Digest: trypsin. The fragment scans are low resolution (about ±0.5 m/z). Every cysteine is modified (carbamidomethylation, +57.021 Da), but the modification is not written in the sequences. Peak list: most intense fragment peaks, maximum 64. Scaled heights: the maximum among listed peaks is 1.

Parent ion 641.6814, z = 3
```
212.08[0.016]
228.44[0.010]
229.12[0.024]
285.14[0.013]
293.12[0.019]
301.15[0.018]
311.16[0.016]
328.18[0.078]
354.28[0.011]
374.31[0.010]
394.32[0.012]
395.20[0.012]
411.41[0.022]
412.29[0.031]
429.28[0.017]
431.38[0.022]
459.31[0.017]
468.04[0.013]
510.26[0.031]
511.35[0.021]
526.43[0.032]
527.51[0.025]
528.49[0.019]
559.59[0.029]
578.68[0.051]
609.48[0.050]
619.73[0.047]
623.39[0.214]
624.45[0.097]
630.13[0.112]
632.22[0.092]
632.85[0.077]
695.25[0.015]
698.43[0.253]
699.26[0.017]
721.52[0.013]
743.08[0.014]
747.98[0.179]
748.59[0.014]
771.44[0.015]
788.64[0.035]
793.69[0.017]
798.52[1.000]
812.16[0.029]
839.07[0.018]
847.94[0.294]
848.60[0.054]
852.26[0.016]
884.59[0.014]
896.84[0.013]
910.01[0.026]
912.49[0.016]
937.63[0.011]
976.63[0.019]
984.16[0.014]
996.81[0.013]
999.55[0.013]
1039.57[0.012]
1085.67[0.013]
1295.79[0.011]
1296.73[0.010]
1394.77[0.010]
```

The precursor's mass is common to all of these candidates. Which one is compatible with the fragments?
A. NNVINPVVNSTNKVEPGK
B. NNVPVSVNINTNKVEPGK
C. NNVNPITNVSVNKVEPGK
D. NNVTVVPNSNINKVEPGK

Result: D, NNVTVVPNSNINKVEPGK.

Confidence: high, 99%
Assigned peaks: y15^2+ 798.52; y16^2+ 847.94; b3 328.18; b6-18 609.48; b5-18 510.26; b15^2+ 812.16; b2 229.12